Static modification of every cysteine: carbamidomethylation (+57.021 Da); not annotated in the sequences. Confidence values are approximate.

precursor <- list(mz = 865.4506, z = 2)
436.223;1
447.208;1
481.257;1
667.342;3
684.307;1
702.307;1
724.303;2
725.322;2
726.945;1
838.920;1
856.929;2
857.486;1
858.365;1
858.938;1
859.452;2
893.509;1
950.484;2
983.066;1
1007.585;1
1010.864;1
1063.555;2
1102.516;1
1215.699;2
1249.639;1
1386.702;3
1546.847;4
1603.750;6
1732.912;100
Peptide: VMLHWLLLCQTGMK, 90%
PTMs: only the fixed ones
Monoisotopic mass: 1728.8878 Da
Intensity explained: 13%
Cleavages seen: 7 of 13
Protein: Complex I assembly factor TMEM126B, mitochondrial (Tmem126b, Q9D1R1)
Residues: 182-195
Protein's organism: Mus musculus
Precursor neutral mass: 1728.887 Da
Labelled peaks: 436.223: y4; 724.303: y6 +CQ; 950.484: y8 +LL; 1063.555: y9 +L; 1249.639: y10 +W; 1386.702: y11 +H; 481.257: b4; 667.342: b5 +W; 893.509: b7 +LL; 856.929: p-NH3^2

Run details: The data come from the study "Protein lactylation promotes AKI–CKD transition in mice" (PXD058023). Organism(s): Mus musculus. Recorded for this sample: material: kidney. Protease for the digest: trypsin. These spectra were measured on timsTOF Pro. These are deconvoluted peaks, so an ion of higher charge, the precursor included, can appear at its 1+ m/z.